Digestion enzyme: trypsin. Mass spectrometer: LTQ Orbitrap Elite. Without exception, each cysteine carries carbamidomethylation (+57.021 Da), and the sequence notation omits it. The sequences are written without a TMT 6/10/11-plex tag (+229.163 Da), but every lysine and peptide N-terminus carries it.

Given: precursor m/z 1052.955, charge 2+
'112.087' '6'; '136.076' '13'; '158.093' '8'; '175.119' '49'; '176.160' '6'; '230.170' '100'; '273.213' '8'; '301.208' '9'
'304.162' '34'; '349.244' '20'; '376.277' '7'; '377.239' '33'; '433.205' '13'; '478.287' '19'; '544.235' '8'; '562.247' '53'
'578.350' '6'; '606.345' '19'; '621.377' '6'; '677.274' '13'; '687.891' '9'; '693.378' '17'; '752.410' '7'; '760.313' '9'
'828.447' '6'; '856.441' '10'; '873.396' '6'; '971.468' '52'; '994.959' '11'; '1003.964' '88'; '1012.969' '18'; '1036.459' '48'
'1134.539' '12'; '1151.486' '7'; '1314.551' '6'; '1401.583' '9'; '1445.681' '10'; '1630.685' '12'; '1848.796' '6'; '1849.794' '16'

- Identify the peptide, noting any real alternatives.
  1. FTQSYDYLT(+79.97)DEEER (99%)

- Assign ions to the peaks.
  230.17: cleaved tag | 1003.96: prec-98^2+ | 562.25: y4 | 971.47: b6 | 175.12: y1 | 1036.46: y8-98 | 304.16: y2 | 377.24: b1 | 349.24: a1 | 478.29: b2 | 606.35: b3 | 693.38: b4 | 433.21: y3 | 136.08: Imm-Y | 677.27: y5 | 1134.54: b7 | 1630.69: y13-98 | 1445.68: b10-98 | 856.44: b5 | 760.31: y6-98 | 1401.58: y11-98 | 544.24: y4-18 | 158.09: y1-17 | 1151.49: y9-98 | 1314.55: y10-98 | 112.09: Imm-R-17 | 578.35: a3 | 873.40: y7-98 | 828.45: a5

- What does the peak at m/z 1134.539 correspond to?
  Ion b7 is the peak at m/z 1134.539: the first 7 residues (FTQSYDY), charge 1+.

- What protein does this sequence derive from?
  RUN domain-containing protein 3A (Rundc3a, A6HJI8), residues 207 to 220 (not unique: other genes encoding it, 1).